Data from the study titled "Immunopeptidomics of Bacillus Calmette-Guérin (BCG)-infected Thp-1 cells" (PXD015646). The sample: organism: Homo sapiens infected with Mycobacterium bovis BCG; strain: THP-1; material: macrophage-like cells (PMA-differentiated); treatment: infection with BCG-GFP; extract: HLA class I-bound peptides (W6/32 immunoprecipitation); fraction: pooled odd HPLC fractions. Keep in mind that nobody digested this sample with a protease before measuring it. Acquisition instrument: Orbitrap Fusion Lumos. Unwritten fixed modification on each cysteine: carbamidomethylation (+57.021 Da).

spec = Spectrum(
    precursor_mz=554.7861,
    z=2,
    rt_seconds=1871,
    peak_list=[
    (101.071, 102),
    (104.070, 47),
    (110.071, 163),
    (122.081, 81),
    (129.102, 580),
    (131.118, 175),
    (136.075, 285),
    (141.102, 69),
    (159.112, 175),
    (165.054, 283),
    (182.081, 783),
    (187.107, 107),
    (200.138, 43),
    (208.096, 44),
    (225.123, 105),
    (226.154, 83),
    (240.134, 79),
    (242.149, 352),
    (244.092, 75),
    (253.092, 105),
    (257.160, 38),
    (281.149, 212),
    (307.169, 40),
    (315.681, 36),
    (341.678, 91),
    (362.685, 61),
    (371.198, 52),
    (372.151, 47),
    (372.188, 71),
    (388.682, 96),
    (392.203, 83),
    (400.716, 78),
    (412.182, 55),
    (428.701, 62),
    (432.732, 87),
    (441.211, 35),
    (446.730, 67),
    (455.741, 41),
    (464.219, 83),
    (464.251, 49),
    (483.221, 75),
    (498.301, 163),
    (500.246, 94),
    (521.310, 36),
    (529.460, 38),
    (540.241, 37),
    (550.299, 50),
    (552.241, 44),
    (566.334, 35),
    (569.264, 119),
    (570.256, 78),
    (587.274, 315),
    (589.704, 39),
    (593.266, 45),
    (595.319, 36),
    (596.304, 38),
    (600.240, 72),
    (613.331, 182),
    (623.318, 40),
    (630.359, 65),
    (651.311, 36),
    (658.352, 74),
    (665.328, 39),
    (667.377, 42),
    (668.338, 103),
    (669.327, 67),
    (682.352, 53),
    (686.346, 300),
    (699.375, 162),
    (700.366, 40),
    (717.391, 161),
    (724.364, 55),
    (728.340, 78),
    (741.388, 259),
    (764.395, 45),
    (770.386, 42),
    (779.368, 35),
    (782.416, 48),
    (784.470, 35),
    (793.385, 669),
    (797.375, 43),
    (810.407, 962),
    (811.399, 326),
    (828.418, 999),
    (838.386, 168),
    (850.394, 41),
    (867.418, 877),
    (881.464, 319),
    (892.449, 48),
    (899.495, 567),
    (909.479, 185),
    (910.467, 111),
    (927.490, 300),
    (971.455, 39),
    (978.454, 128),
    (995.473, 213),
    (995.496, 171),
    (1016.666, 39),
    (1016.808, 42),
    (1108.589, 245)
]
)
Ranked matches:
#1 LQKQDQSVY | 99%
PTMs: none
Chemical formula: C48H77N13O17
Error: +1.5 ppm
Intensity explained: 55%
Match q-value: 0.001
Precursor neutral mass: 1107.558 Da
Order taken from the database: K3-Q4
Assigned peaks: Q immonium 101.071, Y immonium 136.075, SV-CO internal 159.112, y1 182.081, SV internal 187.107, b2-NH3 225.123, b2 242.149, QD internal 244.092, QK internal 257.160, y2 281.149, b5^2 307.169, b6-NH3^2 362.685, b6^2 371.198, QDQ internal 372.151, KQD internal 372.188, b8-NH3^2 455.741, b8^2 464.251, b4 498.301, QKQD internal 500.246, b5-H2O 595.319, b5-NH3 596.304, b5 613.331, b6-NH3 724.364, b6 741.388, b7-H2O 810.407, b7-NH3 811.399, b7 828.418, y7-NH3 850.394, y7 867.418, a8 899.495, b8-H2O 909.479, b8-NH3 910.467, b8 927.490, y8-NH3 978.454, y8 995.473